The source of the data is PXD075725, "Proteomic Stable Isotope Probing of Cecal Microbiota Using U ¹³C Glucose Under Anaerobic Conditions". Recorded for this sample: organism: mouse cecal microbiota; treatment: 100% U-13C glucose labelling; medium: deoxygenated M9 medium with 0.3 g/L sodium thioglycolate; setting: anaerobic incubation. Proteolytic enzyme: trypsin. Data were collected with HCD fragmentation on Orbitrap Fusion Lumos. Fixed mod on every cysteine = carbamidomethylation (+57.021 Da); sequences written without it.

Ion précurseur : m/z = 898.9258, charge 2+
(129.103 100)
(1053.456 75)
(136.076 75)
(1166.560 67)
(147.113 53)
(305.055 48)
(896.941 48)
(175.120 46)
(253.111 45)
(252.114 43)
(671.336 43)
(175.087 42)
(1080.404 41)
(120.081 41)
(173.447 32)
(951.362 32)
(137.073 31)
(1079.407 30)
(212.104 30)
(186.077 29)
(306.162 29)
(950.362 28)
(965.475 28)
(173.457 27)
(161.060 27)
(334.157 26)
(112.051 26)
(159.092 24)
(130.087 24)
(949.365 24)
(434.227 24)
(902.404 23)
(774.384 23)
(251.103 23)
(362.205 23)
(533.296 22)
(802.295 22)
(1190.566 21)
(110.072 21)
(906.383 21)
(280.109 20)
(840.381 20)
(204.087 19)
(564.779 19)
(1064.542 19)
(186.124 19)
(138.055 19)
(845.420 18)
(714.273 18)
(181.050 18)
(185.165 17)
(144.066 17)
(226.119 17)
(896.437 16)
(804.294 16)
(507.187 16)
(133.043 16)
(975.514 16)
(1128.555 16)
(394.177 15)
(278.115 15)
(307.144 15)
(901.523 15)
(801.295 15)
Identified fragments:
- y1 +K, 147.113
- y4 +TAD, 434.227
- y5 +V, 533.296
- y10, 975.514
- b2 +FW, 334.157
- y1-H2O, 129.103
- y1-NH3, 130.087
- a2, 306.162
- imm. F, 120.081
- imm. W, 159.092
Possible sequences:
#1 FWSENGTNGTAVVTADK - 0.80
Observed mass: 1795.837 Da